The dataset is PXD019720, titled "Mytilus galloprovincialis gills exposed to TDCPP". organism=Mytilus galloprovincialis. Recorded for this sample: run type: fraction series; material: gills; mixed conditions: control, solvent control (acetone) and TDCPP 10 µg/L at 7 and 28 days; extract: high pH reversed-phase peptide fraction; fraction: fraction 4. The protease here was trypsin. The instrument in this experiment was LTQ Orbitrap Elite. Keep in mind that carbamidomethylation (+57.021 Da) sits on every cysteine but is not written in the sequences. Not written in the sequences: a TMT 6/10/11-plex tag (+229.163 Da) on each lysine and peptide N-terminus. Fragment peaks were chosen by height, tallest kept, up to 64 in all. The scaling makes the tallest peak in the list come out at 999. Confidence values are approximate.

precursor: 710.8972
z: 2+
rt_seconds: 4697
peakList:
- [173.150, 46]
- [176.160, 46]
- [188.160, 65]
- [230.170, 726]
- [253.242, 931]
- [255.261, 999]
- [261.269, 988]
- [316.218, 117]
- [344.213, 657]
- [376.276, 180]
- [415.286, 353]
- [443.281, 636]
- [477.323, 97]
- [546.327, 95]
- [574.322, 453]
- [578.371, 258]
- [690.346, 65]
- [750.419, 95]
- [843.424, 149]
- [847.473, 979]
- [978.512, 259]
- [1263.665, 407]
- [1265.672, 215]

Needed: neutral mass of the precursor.
1419.780 Da, obtained as 2 × (m/z − 1.00728).

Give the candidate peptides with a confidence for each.
1) NVMPGDTTK (0.99)

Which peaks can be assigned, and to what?
230.17 (tag ion), 316.22 (a1), 344.21 (b1), 376.28 (y1), 415.29 (a2), 443.28 (b2), 477.32 (y2), 546.33 (a3), 574.32 (b3), 578.37 (y3), 750.42 (y5), 843.42 (b6), 847.47 (y6), 978.51 (y7)

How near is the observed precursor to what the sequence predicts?
theoretical_mz=710.8971; error=+0.1 ppm.

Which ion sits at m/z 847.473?
m/z 847.473 is identified as y6, representing the last 6 residues (PGDTTK), charge 1+.